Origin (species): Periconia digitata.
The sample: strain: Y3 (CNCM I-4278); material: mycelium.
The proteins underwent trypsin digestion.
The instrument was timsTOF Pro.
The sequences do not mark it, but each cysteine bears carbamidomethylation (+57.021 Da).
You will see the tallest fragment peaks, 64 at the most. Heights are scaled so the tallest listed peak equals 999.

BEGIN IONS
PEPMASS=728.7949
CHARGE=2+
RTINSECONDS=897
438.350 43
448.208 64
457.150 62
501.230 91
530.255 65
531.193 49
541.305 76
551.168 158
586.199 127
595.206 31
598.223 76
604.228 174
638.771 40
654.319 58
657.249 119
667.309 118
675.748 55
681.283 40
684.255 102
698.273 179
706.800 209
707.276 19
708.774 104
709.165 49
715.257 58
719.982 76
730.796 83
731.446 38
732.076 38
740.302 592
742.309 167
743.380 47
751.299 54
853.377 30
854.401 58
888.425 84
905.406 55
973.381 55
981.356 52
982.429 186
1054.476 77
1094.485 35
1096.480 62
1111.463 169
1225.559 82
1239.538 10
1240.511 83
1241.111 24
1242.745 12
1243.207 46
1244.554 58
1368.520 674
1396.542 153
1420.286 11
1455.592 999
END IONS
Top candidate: ESEEEIYEEGDK (confident, 99%)
Molecular formula: C60H89N13O29
Bond coverage: 6 of 11
From protein: Na+/H+ antiporter (PDIGIT_LOCUS14453, A0A9W4USY8)
Position in protein: 590-601
Taxon: Periconia digitata
Neutral mass: 1455.575 Da
Order not fixed by the main ion series: E1-S2, Y7-E8, E9-K12
Peak identities:
mz,ion
740.302,y6+
982.429,y8+
1111.463,y9+
586.199,b5-H2O+
1240.511,y10+
448.208,y4+
457.150,b4-H2O+
853.377,y7+